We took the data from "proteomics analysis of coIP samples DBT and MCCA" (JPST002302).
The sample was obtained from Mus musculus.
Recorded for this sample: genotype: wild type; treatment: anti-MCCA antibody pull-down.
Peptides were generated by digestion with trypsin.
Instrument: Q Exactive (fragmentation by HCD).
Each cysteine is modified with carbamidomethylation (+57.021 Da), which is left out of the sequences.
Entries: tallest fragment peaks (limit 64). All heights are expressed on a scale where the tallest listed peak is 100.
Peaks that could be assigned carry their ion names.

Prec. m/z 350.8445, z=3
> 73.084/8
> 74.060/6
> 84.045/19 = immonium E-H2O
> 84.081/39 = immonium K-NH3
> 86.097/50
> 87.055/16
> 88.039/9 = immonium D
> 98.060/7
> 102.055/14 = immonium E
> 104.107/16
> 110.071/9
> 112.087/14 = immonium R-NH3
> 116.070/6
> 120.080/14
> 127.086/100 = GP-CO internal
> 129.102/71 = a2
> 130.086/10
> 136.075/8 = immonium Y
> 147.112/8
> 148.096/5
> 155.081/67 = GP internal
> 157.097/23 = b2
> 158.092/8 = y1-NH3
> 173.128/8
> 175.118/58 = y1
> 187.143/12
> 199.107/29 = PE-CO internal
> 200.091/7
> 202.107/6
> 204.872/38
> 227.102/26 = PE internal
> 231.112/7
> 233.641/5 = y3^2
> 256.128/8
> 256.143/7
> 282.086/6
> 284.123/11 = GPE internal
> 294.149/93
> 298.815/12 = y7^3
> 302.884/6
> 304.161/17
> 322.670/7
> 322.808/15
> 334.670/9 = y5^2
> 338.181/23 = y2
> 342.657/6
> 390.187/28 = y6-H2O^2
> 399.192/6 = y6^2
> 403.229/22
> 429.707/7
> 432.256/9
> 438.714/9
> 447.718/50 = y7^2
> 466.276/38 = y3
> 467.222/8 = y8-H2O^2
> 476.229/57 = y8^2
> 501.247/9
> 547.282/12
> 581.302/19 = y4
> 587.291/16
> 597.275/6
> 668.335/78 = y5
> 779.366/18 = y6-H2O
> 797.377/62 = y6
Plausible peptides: {"VGPESDKYR": "confident"}
Mass error: -2.4 ppm
Share of listed intensity explained: 65%
Bond coverage: 8 of 8
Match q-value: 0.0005
Residues the ladder does not order: none